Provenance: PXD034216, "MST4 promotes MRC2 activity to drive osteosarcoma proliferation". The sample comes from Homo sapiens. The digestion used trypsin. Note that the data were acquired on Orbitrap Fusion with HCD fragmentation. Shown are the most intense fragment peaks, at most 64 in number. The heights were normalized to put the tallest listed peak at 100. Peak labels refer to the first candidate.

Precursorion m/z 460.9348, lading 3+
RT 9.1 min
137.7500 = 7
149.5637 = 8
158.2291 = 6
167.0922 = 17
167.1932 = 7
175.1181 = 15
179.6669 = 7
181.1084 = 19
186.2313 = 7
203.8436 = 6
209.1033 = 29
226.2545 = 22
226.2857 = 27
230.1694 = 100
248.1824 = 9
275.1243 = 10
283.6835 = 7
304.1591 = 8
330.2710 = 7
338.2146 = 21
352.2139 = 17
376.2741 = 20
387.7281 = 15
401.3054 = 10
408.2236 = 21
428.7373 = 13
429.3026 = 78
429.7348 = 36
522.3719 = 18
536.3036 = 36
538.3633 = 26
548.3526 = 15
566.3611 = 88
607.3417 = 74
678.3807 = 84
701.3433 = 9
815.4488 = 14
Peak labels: y1 (376.27); y2 (536.30); y3 (607.34); y4 (678.38); y5 (815.45); y5^2+ (408.22); b2 (429.30); b3 (566.36); b3^2+ (283.68); b4^2+ (352.21); b5^2+ (387.73); b3-18 (548.35); a1 (330.27); a2 (401.31); a3 (538.36); internal AH-28 (181.11); internal AH (209.10); internal HH (275.12); intact tag (230.17)
First choice: K(tmt)AHHAAC(cam)K(tmt) [high] or (tmt)-KAHHAAC(cam)K(tmt) [very low]
Mods: a TMT 6/10/11-plex tag on K1, carbamidomethylation on C7 and a TMT 6/10/11-plex tag on K8
Molecular formula: C54[13C]8H103N17[15N]2O14S
Precursor mass error: -2.6 ppm
Explained intensity: 73%
Organism: Homo sapiens
Measured neutral mass: 1379.783 Da
Residues whose order the peaks leave open: K1-A2